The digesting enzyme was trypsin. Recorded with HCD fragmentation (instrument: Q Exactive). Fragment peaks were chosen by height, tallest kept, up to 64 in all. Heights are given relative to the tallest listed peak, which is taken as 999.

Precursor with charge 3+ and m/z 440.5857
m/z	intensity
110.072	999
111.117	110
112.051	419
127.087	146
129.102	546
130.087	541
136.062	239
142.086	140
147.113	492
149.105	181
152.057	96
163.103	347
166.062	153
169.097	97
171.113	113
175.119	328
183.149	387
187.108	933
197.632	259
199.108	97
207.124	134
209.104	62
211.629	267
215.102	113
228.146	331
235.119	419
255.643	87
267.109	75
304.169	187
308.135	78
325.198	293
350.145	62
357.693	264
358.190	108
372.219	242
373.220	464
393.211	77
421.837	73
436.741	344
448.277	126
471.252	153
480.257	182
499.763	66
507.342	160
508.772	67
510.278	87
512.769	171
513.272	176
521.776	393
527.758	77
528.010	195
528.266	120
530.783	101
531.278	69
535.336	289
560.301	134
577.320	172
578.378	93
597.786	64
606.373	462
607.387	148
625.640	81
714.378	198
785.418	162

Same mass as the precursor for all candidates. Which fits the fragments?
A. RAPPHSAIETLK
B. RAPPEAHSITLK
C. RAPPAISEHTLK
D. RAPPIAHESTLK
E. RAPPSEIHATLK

D: RAPPIAHESTLK. Series b and y, matched ions: 7 for A, 7 for B, 10 for C, 17 for D and 7 for E.

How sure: high, 99%
Peak assignments: 147.11 -> y1, 448.28 -> y4, 577.32 -> y5, 714.38 -> y6, 357.69 -> y6 2+, 785.42 -> y7, 393.21 -> y7 2+, 228.15 -> b2, 325.20 -> b3, 163.10 -> b3 2+, 211.63 -> b4 2+, 535.34 -> b5, 606.37 -> b6, 372.22 -> b7 2+, 436.74 -> b8 2+, 480.26 -> b9 2+, 530.78 -> b10 2+, 129.10 -> y1-H2O, 130.09 -> y1-NH3, 471.25 -> b9-H2O 2+, 521.78 -> b10-H2O 2+, 507.34 -> a5, 578.38 -> a6, 169.10 -> internal AP, 209.10 -> internal AH, 267.11 -> internal HE, 110.07 -> imm(H)